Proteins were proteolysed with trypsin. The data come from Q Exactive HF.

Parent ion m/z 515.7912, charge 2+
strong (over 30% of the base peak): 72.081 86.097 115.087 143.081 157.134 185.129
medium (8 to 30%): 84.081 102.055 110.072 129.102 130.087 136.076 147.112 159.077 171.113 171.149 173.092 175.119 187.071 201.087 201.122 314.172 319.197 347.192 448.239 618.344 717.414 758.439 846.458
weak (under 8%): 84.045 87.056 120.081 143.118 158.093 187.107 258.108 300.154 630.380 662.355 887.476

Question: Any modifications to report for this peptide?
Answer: Nope.

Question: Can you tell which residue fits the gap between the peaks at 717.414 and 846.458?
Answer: Gap: 129.044 | Match: glutamate (E) | Residue mass: 129.043

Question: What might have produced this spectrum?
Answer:
  LAEVAVETAK (confident)

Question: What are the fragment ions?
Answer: V immonium 72.08 | E-H2O immonium 84.05 | K-NH3 immonium 84.08 | L/I immonium 86.10 | E immonium 102.06 | y1-H2O 129.10 | y1-NH3 130.09 | internal-VA-CO 143.12 | y1 147.11 | a2 157.13 | internal-VA 171.11 | internal-TA 173.09 | b2 185.13 | internal-AE 201.09 | y2-NH3 201.12 | internal-AEV 300.15 | b3 314.17 | y3 319.20 | y4 448.24 | y6 618.34 | y7 717.41 | y8 846.46